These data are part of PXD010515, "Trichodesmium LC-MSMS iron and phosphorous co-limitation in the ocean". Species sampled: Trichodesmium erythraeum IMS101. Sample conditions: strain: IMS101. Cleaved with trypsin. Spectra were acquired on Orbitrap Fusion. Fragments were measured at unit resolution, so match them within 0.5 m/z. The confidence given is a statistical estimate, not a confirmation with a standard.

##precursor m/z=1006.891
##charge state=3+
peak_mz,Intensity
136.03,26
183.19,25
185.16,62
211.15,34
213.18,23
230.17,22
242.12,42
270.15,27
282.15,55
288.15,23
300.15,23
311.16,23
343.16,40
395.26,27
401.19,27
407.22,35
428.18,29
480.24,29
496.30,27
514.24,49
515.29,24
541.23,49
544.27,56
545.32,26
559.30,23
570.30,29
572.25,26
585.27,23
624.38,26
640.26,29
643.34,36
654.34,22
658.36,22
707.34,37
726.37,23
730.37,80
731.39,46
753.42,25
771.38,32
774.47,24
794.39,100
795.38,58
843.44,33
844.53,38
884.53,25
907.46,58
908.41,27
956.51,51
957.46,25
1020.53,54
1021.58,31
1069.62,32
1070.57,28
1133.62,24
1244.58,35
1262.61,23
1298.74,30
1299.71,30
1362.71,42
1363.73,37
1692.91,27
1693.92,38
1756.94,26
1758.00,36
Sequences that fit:
1. LVGTTGELLQSYPLALTQLLISYHM[Oxidation]IK (confidence 99%)
Modified residues: oxidation on M25
Share of listed intensity explained: 44%
Cleavages seen: 15 of 26
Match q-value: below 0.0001
From protein: Phosphoribulokinase/uridine kinase (Tery_1845, Q114H3)
Position in protein: 279-305
Organism: Trichodesmium erythraeum
Neutral mass: 3017.651 Da
Residues the ladder does not order: L1-V2, T4-E7, Q10-Y12, P13-L16, M25-K27
Labelled peaks:
- y3, 407.22
- y4, 544.27
- y5, 707.34
- y6, 794.39
- y7, 907.46
- y8, 1020.53
- y9, 1133.62
- y11, 1362.71
- y15, 1756.94
- b2, 213.18
- b3, 270.15
- b7, 658.36
- b8, 771.38
- b9, 884.53
- b12, 1262.61
- b17, 1758.00
- b7-H2O, 640.26
- b8-H2O, 753.42
- a2, 185.16
- a3 or y2-H2O, 242.12
- imm(Y), 136.03
- y4 isotope, 545.32
- y6 isotope, 795.38
- y7 isotope, 908.41
- y8 isotope, 1021.58
- y11 isotope, 1363.73